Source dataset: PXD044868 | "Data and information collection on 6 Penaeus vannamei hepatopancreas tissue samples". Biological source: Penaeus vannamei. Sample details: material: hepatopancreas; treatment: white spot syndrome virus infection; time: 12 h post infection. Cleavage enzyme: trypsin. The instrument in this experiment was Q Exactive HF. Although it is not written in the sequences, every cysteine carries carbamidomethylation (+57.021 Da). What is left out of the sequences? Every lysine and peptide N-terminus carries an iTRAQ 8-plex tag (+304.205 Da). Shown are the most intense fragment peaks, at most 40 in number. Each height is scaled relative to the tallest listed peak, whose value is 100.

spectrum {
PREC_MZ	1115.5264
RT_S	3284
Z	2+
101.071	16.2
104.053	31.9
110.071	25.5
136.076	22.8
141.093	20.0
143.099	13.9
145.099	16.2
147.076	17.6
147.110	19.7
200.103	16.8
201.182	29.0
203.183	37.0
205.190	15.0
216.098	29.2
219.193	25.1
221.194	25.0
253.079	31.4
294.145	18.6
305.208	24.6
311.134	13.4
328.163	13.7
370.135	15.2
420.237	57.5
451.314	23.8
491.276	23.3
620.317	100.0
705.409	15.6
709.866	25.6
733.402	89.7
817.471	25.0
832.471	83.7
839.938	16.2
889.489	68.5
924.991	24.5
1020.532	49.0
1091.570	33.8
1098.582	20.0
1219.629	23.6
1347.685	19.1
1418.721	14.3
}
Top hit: DAEIVGMAQQAMGDSQFGA
Assignment confidence: 0.99
Lower-ranked matches: none found
Share of listed intensity explained: 61% | Backbone bonds with an ion: 13 of 18 | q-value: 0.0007 | Protein's organism: Penaeus vannamei | Measured neutral mass: 2229.038 Da | Peptide ends: one end was not made by the enzyme | Order taken from the database: M12-Q16, G18-A19
What each peak is: Q immonium = 101.071, M immonium = 104.053, y2 = 147.076, internal AQ = 200.103, internal SQ = 216.098, y3 = 294.145, internal AQQ = 328.163, b1 = 420.237, b2 = 491.276, b3 = 620.317, a4 = 705.409, b4 = 733.402, b5 = 832.471, b6 = 889.489, b7 = 1020.532, b8 = 1091.570, b9 = 1219.629, b10 = 1347.685, b11 = 1418.721